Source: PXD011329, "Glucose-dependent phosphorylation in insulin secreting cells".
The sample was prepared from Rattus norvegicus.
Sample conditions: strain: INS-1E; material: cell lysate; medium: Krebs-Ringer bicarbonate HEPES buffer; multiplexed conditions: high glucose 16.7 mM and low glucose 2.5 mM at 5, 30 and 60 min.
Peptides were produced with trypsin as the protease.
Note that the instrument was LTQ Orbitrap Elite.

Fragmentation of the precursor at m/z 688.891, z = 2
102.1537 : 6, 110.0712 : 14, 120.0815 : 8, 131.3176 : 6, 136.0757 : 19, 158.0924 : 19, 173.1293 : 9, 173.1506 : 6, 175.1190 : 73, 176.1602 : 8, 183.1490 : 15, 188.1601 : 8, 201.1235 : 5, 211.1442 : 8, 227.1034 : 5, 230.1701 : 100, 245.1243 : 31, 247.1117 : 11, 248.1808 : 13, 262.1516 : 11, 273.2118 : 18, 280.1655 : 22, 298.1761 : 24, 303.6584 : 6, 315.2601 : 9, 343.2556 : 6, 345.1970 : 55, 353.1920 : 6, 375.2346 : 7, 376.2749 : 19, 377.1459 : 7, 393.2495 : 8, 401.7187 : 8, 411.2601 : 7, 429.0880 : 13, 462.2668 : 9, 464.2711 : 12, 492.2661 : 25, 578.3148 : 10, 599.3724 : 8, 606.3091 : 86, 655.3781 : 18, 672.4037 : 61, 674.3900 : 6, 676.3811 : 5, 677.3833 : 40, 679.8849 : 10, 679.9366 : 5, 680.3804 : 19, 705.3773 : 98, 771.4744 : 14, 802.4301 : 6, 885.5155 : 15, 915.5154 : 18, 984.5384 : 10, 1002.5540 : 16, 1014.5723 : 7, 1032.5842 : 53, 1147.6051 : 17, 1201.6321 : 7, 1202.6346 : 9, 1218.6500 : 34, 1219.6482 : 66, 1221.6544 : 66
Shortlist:
1. [TMT6plex]-DFNVPLSISR [firm, 99%]
Chemical formula: C59[13C]4H102N15[15N]O18
Theoretical neutral mass: 1375.7663 Da
Share of listed intensity explained: 69%
Bonds covered: 9 of 9
Taxon: Rattus norvegicus
Precursor neutral mass: 1375.767 Da
Residues the ladder does not order: none
What each peak is: 175.1190 is y1 +R | 262.1516 is y2 +S | 375.2346 is y3 +I | 462.2668 is y4 +S | 672.4037 is y6 +PL | 771.4744 is y7 +V | 885.5155 is y8 +N | 1032.5842 is y9 +F | 345.1970 is b1 +[TMT6plex]-D | 492.2661 is b2 +F | 606.3091 is b3 +N | 705.3773 is b4 +V | 802.4301 is b5 +P | 915.5154 is b6 +L | 1002.5540 is b7 +S | 158.0924 is y1-NH3 | 245.1243 is y2-NH3 | 655.3781 is y6-NH3 | 1014.5723 is y9-H2O | 984.5384 is b7-H2O | 464.2711 is a2 | 578.3148 is a3 | 677.3833 is a4 | 679.8849 is precursor-H2O²⁺ | 680.3804 is precursor-NH3²⁺ | 173.1293 is internal LS-CO | 183.1490 is internal PL-CO | 201.1235 is internal LS | 211.1442 is internal PL | 280.1655 is internal PLS-H2O | 298.1761 is internal PLS | 411.2601 is internal PLSI | 120.0815 is immonium F | 230.1701 is whole tag